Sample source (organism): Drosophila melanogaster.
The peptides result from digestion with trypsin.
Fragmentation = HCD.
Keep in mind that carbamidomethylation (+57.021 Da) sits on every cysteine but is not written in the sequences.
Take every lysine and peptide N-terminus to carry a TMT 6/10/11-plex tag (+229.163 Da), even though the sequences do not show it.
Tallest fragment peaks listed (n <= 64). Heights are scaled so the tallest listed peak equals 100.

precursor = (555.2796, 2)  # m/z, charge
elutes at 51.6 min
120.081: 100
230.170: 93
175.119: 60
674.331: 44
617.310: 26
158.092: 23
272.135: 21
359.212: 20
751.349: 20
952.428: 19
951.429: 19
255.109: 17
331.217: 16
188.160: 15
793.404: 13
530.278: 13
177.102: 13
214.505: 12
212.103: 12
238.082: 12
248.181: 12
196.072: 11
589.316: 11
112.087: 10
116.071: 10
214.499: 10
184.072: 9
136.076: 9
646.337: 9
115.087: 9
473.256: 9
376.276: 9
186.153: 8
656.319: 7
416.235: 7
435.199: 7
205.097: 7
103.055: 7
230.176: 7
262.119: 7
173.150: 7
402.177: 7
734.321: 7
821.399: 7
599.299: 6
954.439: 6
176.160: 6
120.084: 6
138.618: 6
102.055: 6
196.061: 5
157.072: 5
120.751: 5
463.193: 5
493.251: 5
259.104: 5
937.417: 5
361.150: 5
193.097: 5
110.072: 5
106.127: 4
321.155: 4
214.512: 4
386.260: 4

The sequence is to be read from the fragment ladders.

Neutral precursor mass: 1108.545 Da, from m/z 555.2796 at charge 2+.

y fragments, read from the C-terminus, starting with one water and one proton (19.018):
y1 175.119: +156.101 = R
y ion 493.251: +318.132 = a gap that this step does not resolve
y ion 751.349: +258.098 = a gap consistent with E + E
The gap from the last y ion to the whole peptide (MH+) is 358.20, which corresponds to E with the terminal +229.16

b-ion series, N-terminus onward, starting at 1.007 (a proton):
b1 359.212: +358.205 = E with the terminal +229.16
b2 416.235: +57.023 = G
b3 473.256: +57.021 = G
b4 530.278: +57.022 = G
b5 617.310: +87.032 = S
b6 674.331: +57.021 = G
b7 821.399: +147.068 = F
Remaining mass between the last b ion and MH+ - H2O: 270.14 = tentatively N + R, order unknown

b 821.399 plus y 175.119 differs from the neutral mass plus two protons by 114.04 = N

Sequence matched: EGGGSGFNR (theoretical mass 1108.546 Da).

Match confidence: 99%
Peak assignments: 120.08 imm. F | 230.17 whole tag | 175.12 y1 | 674.33 b6 | 617.31 b5 | 158.09 y1-NH3 | 272.14 y2-NH3 | 359.21 b1 | 751.35 y8 | 331.22 a1 | 793.40 a7 | 530.28 b4 | 177.10 internal GF-CO | 589.32 a5 | 112.09 imm. R-NH3 | 646.34 a6 | 473.26 b3 | 656.32 b6-H2O | 416.24 b2 | 205.10 internal GF | 262.12 internal FN | 734.32 y8-NH3 | 821.40 b7 | 599.30 b5-H2O | 102.06 imm. E | 493.25 y4 | 259.10 internal GGGS